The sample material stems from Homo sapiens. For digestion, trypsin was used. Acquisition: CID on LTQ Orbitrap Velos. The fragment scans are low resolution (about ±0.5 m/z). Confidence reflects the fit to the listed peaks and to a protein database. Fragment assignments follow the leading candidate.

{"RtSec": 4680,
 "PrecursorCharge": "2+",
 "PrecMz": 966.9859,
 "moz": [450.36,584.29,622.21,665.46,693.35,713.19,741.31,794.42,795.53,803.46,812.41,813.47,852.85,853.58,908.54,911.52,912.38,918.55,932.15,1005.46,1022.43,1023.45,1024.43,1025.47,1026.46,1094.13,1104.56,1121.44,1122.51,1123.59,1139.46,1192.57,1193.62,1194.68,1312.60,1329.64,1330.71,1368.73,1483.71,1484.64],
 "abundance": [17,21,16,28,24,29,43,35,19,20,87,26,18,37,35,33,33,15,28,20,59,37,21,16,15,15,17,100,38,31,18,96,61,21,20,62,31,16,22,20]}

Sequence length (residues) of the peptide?
18 residues.

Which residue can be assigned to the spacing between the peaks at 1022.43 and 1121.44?
It works out to 99.01, which fits valine (V) (residue mass 99.07).

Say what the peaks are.
450.36 is y4; 622.21 is y6; 693.35 is y7; 794.42 is y8; 908.54 is y9; 1022.43 is y10; 1121.44 is y11; 1192.57 is y12; 1329.64 is y13; 665.46 is y13++; 803.46 is y15++; 852.85 is y16++; 741.31 is b6; 812.41 is b7; 911.52 is b8; 1139.46 is b10; 1368.73 is b13; 1483.71 is b14; 1005.46 is y10-NH3; 1104.56 is y11-NH3; 1312.60 is y13-NH3; 795.53 is y8 isotope; 813.47 is b7 isotope; 1023.45 is y10 isotope; 1122.51 is y11 isotope; 1193.62 is y12 isotope; 1330.71 is y13 isotope; 1484.64 is b14 isotope

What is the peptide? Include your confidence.
VEVFEHAVNNTAGDDLAK[Label:2H(4)] 99%

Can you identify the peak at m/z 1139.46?
The peak at m/z 1139.46 is assigned to b10, which represents the first 10 residues (VEVFEHAVNN), charge 1+.

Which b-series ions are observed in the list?
b6, b7, b8, b10, b13 and b14.

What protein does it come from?
Serine/threonine-protein kinase mTOR (MTOR, P42345), residues 2284 to 2301.

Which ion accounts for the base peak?
Peak at m/z 1121.44, assigned y11: the last 11 residues (VNNTAGDDLAK), charge 1+.